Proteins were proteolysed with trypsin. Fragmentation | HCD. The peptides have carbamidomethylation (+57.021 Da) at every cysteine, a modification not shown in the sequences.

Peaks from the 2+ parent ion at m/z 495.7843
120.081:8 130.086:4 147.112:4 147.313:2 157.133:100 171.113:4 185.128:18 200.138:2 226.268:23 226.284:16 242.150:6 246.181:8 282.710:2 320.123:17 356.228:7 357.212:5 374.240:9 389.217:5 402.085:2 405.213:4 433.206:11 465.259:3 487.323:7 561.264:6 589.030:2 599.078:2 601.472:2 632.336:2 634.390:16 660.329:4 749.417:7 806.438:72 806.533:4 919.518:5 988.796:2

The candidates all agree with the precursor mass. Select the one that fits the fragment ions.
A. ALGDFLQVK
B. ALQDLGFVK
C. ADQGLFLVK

A, namely ALGDFLQVK. Matched b and y ions per candidate: 10 for A, 5 for B and 3 for C.

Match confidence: 0.99
Annotation:
- a2, 157.133
- y7, 806.438
- b2, 185.128
- int. GDF, 320.123
- y5, 634.390
- int. LGDF, 433.206
- y3, 374.240
- imm F, 120.081
- y2, 246.181
- y3-H2O, 356.228
- y6, 749.417
- y4, 487.323
- b3, 242.150
- y3-NH3, 357.212
- int. FLQ, 389.217
- y8, 919.518
- y1-NH3, 130.086
- y1, 147.112
- int. LG, 171.113